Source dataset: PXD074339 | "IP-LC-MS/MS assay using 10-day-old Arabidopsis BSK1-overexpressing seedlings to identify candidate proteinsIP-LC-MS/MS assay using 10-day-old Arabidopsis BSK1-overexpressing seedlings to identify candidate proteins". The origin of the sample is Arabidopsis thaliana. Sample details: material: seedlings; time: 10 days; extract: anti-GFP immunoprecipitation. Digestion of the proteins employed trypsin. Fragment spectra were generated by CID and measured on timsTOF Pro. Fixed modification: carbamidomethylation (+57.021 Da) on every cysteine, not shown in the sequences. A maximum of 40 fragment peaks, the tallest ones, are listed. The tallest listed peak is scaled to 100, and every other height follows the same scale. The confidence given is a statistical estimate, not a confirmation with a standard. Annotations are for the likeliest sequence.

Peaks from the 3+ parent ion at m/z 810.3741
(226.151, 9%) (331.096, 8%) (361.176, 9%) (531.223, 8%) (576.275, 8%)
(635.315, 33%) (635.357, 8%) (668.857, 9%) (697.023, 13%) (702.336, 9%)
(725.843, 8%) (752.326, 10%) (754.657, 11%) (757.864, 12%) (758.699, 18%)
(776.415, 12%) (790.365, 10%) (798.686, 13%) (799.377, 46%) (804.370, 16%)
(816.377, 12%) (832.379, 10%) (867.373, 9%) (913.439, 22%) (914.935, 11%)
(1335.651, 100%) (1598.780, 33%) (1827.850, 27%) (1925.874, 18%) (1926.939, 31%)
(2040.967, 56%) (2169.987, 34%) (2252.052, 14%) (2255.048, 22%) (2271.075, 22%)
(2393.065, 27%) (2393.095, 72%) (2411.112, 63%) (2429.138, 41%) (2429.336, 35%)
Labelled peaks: {"y5": 635.315, "y11": 1335.651, "y12^2": 725.843, "y13^2": 799.377, "y15^2": 913.439, "y16": 1926.939, "y17": 2040.967, "y18": 2169.987, "y19": 2271.075, "b8": 832.379, "b20": 2255.048, "y13-H2O^2": 790.365, "b13-NH3^2": 702.336, "p-H2O^3": 804.370}
ID: GTTENTDLFDPKTQMDPDFTR
ID confidence: probable
PTMs: none | Elemental formula: C103H157N27O39S | Error: +6.3 ppm | Explained intensity: 45% | Precursor neutral mass: 2428.100 Da | Residues whose order the peaks leave open: G1-T2, D7-L8, P11-D16, P17-T20